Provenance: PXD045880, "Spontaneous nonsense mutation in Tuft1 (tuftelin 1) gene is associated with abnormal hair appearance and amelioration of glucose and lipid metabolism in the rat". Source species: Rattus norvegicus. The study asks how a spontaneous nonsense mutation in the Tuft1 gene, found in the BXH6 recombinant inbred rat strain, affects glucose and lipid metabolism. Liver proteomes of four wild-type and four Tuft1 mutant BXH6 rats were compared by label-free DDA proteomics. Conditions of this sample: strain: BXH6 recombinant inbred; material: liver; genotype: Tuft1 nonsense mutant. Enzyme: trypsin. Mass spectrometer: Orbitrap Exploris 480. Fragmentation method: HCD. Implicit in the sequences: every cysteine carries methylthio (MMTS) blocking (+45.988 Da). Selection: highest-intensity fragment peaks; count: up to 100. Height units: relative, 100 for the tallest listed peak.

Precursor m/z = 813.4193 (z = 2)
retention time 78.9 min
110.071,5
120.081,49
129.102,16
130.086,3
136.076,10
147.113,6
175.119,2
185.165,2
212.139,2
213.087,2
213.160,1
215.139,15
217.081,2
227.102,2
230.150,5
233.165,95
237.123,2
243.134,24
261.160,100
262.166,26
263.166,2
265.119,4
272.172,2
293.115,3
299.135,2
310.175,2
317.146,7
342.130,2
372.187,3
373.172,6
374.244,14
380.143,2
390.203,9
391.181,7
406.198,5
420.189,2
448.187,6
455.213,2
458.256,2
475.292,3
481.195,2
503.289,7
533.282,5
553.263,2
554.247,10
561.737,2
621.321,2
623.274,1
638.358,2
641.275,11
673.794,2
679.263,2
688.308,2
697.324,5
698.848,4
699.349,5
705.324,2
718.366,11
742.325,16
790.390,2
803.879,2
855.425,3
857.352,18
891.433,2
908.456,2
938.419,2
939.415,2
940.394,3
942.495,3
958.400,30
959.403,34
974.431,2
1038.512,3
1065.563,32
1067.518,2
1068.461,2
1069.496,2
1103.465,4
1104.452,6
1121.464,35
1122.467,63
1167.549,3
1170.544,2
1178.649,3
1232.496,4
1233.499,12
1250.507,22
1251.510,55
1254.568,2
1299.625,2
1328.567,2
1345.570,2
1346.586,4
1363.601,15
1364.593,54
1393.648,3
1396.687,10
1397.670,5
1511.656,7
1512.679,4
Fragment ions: 175.12 = y1 +R, 272.17 = y2 +P, 458.26 = y3 +W, 621.32 = y4 +Y, 718.37 = y5 +P, 855.43 = y6 +H, 1065.56 = y8 +PL, 533.28 = y8²⁺, 1178.65 = y9 +L, 317.15 = b3 +TTN, 448.19 = b4 +M, 908.46 = b8, 299.14 = b3-H2O, 891.43 = b8-NH3, 420.19 = a4, 110.07 = Imm-H, 136.08 = Imm-Y
Plausible peptides:
  TTNMLPLHPYWPR [fairly confident]
Mods: none
Chemical formula: C76H112N20O18S
Calculated mass: 1624.8184 Da
Explained intensity: 10%
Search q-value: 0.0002
Observed mass: 1624.824 Da
Order not shown by the fragments: T1-N3, P6-L7
Probably mixed in: LFLEYTDTSYEDK, 2+, precursor 812.37. Ions: 147.11 = y1, 261.16 = b2, 374.24 = b3, 391.18 = y3, 503.29 = b4, 554.25 = y4, 641.28 = y5, 742.33 = y6, 857.35 = y7, 958.40 = y8, 1121.46 = y9, 1250.51 = y10